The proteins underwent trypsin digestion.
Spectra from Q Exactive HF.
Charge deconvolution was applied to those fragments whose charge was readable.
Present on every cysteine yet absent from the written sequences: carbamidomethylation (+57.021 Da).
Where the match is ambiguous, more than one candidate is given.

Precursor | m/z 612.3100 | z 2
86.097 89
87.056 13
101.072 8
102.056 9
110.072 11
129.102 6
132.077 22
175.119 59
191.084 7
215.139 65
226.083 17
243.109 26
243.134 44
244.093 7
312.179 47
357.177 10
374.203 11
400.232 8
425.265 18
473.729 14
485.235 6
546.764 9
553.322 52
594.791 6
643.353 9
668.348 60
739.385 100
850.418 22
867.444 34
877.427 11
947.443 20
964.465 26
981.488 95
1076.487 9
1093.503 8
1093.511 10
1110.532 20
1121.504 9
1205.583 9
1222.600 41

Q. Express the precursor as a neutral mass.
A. 1222.605 Da, i.e. (m/z − 1.00728) × 2.

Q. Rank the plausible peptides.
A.
1. LENQADQIHR: very strong

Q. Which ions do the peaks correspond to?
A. 86.097 [Imm-L/I]; 87.056 [Imm-N]; 101.072 [Imm-Q]; 102.056 [Imm-E]; 110.072 [Imm-H]; 175.119 [y1+]; 215.139 [a2+]; 226.083 [int. EN-H2O]; 243.109 [int. NQ]; 243.134 [b2+]; 244.093 [int. EN]; 312.179 [y2+]; 357.177 [b3+]; 425.265 [y3+]; 485.235 [b4+]; 546.764 [y9-H2O++]; 553.322 [y4+]; 668.348 [y5+]; 739.385 [y6+]; 850.418 [y7-NH3+]; 867.444 [y7+]; 964.465 [y8-NH3+]; 981.488 [y8+]; 1093.503 [y9-NH3+]; 1110.532 [y9+]

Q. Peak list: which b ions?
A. b2, b3 and b4.

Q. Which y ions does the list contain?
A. y1, y2, y3, y4, y5, y6, y7, y8 and y9.